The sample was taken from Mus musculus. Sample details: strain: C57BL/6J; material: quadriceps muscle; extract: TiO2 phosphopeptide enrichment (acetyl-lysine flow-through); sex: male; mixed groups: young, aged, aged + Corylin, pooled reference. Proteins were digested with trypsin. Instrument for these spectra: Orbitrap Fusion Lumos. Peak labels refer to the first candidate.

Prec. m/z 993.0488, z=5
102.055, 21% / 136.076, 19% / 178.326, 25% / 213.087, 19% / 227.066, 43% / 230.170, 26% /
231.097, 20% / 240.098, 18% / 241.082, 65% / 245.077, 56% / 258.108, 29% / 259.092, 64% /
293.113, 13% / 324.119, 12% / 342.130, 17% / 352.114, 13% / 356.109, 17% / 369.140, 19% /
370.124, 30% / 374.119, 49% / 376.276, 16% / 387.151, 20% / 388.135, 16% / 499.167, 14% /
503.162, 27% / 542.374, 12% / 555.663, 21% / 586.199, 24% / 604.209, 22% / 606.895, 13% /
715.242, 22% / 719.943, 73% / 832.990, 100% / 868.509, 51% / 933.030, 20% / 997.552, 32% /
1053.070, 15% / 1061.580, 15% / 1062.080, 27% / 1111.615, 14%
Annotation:
ion	m/z
y1	376.276
y5++	542.374
y6++	606.895
y8++	719.943
y10++	832.990
y10+++	555.663
y11++	868.509
y12++	933.030
y13++	997.552
y14++	1061.580
b2	245.077
b3	374.119
b4	503.162
b5	604.209
y14-NH3++	1053.070
b2-H2O	227.066
b3-H2O	356.109
b5-H2O	586.199
b6-H2O	715.242
a1	102.055
int(ET-H2O)	213.087
int(ET)	231.097
int(EQ-H2O)	240.098
int(EE-H2O)	241.082
int(EQ)	258.108
int(EE)	259.092
int(YE)	293.113
int(EEQ-H2O)	369.140
int(EEE-H2O)	370.124
int(EEQ)	387.151
int(EEE)	388.135
immonium Y	136.076
whole tag	230.170
y14++ isotope	1062.080
Call: [Acetyl]-SDEETEQVEEQYEEEEEAQEEEVQEEAPEPEEK[TMT6plex]PRPK[TMT6plex] (probable)
Modified residues: acetylation on the N-terminus, a TMT 6/10/11-plex tag on K33 and a TMT 6/10/11-plex tag on K37 | Calculated monoisotopic mass: 4960.2311 Da | Taxon: Mus musculus | Observed mass: 4960.208 Da | Order not fixed by the main ion series: S1-D2, E6-V23, P28-E29, P30-E31, K33-P36